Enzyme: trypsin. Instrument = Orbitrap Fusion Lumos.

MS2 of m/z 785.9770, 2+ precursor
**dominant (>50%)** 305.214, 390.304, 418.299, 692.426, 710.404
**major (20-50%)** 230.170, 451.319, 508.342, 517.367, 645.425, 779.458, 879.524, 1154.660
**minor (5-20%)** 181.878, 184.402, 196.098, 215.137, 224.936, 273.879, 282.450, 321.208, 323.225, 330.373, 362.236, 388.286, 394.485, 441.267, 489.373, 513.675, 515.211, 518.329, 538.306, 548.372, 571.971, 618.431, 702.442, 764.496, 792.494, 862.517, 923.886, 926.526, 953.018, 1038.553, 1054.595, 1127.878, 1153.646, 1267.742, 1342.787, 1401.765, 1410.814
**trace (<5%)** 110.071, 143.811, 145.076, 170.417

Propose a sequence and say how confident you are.
[TMTpro]-IVQFSPSGK[TMTpro] (99%)

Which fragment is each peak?
305.214 cleaved tag
390.304 a1
418.299 b1
451.319 y1
489.373 a2
508.342 y2
517.367 b2
645.425 b3
692.426 y4
764.496 a4
779.458 y5
792.494 b4
879.524 b5
926.526 y6
1153.646 y8

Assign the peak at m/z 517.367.
What appears at m/z 517.367 is b2, namely the first 2 residues (IV), charge 1+.